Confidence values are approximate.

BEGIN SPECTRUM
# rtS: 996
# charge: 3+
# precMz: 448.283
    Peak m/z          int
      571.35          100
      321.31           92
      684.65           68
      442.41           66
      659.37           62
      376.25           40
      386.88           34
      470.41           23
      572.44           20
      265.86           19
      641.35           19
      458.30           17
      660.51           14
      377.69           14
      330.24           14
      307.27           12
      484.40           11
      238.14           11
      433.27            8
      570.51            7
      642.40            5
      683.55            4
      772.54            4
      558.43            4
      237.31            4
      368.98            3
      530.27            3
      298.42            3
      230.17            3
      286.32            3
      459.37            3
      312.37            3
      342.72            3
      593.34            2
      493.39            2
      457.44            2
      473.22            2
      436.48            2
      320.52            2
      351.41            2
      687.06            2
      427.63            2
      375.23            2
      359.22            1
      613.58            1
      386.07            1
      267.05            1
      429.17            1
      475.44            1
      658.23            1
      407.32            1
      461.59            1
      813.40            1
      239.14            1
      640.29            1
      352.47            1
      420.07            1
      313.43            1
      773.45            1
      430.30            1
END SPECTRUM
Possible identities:
1) (+229.16)-IDLLPEGK(+229.16) [0.55]
2) (+229.16)-LVEIEPGK(+229.16) [0.20]
The evidence is split between these peptides.
Fragment annotation (first sequence): 571.35 -> b3, 321.31 -> y4-H2O^2+, 442.41 -> precursor-H2O^3+, 659.37 -> y4, 376.25 -> y1, 386.88 -> y5^2+, 572.44 -> b3 13C, 641.35 -> y4-H2O, 458.30 -> b2, 660.51 -> y4 13C, 377.69 -> y5-H2O^2+, 330.24 -> y4^2+, 484.40 -> b7^2+, 433.27 -> y2, 772.54 -> y5, 459.37 -> b2 13C, 342.72 -> b4^2+, 773.45 -> y5 13C

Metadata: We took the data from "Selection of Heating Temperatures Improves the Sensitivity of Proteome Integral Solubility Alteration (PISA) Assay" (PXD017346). Organism of origin: Homo sapiens. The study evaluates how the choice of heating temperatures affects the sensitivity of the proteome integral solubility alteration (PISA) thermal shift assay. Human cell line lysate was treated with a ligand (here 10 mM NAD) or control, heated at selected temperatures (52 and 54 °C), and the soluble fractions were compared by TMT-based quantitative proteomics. Recorded for this sample: material: cell line lysate. The protease here was trypsin. Measured on Orbitrap Fusion (CID). Low-resolution MS/MS; allow 0.5 m/z on fragment masses.